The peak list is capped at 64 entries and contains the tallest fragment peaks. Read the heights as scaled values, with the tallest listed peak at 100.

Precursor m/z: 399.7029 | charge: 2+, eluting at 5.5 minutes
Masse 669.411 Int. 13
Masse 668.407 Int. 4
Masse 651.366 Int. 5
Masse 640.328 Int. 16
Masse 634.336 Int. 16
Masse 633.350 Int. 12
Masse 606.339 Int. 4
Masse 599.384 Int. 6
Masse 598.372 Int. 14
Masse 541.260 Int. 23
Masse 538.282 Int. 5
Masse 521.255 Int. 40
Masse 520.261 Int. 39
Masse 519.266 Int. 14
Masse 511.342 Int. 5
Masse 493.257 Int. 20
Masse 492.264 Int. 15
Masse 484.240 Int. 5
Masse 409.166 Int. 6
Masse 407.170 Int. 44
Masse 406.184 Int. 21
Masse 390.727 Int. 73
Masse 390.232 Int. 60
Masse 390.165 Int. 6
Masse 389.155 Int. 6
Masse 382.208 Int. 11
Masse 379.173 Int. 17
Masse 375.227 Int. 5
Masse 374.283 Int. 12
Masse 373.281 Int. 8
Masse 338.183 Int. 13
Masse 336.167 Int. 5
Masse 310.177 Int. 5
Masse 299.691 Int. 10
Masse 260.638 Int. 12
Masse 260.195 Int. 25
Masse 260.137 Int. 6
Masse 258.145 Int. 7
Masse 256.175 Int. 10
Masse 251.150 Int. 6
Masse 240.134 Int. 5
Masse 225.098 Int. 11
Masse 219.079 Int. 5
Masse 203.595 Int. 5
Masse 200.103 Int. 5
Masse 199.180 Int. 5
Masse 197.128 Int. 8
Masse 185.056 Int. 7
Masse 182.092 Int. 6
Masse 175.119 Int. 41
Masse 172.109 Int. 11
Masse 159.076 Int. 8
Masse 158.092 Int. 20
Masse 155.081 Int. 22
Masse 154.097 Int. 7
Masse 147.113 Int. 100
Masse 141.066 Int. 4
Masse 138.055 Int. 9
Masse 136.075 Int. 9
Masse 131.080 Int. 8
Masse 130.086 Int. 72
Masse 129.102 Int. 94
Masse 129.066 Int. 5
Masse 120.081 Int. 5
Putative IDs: {"GTVGSSYK": 0.98}
Precursor error: -0.9 ppm
Intensity explained: 33%
Bond coverage: 5 of 7
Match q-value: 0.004
Neutral mass: 797.391 Da
Residues whose order the peaks leave open: G1-T2
Explained peaks:
mz,ion
147.11,y(1)
129.10,y(1)-18
130.09,y(1)-17
541.26,y(5)
640.33,y(6)
136.08,immonium Y
159.08,b(2)
131.08,a(2)
258.15,b(3)
310.18,y(2)
240.13,b(3)-18
484.24,y(4)
141.07,b(2)-18

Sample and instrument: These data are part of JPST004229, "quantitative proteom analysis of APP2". Sample species: Arabidopsis thaliana. enzyme=trypsin. Instrument = Orbitrap Exploris 480; fragmentation = HCD.